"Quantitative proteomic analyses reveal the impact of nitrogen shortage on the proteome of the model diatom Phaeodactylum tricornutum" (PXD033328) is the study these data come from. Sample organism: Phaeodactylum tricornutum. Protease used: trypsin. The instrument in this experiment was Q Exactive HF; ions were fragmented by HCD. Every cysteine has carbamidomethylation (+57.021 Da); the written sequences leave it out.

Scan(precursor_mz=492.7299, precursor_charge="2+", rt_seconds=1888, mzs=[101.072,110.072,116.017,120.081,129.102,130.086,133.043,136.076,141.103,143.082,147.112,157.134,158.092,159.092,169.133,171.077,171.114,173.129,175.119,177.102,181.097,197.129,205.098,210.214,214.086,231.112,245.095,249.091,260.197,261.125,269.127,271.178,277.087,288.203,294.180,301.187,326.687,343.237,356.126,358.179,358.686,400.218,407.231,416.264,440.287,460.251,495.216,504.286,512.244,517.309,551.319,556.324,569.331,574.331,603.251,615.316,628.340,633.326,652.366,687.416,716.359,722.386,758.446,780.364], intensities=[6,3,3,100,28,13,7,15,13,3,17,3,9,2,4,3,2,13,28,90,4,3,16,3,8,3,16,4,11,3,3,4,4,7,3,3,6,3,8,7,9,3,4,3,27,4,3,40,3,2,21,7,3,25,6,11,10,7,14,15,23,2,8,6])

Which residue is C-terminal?
Lysine [K].

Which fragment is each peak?
m/z 147.112: y1 +K
m/z 260.197: y2 +L
m/z 407.231: y3 +M(+15.99)
m/z 504.286: y4 +P
m/z 633.326: y5 +E
m/z 780.364: y6 +M(+15.99)
m/z 205.098: b2 +GF
m/z 129.102: y1-H2O
m/z 130.086: y1-NH3
m/z 343.237: y3-CH4SO
m/z 440.287: y4-CH4SO
m/z 569.331: y5-CH4SO
m/z 615.316: y5-H2O
m/z 177.102: a2
m/z 245.095: int PM(+15.99)
m/z 249.091: int M(+15.99)E-CO
m/z 261.125: int M(+15.99)L
m/z 277.087: int M(+15.99)E
m/z 358.179: int PM(+15.99)L
m/z 120.081: imm. F

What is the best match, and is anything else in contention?
* GFM(+15.99)EPM(+15.99)LK, probability 99%

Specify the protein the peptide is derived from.
RmlD-like substrate binding domain-containing protein (PHATRDRAFT_23281, B7GAV2), residues 139 to 146.

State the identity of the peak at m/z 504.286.
The signal at m/z 504.286 is annotated y4: the last 4 residues (PMLK), charge 1+.

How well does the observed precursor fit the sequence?
The theoretical m/z is 492.7301, which gives an error of -0.4 ppm.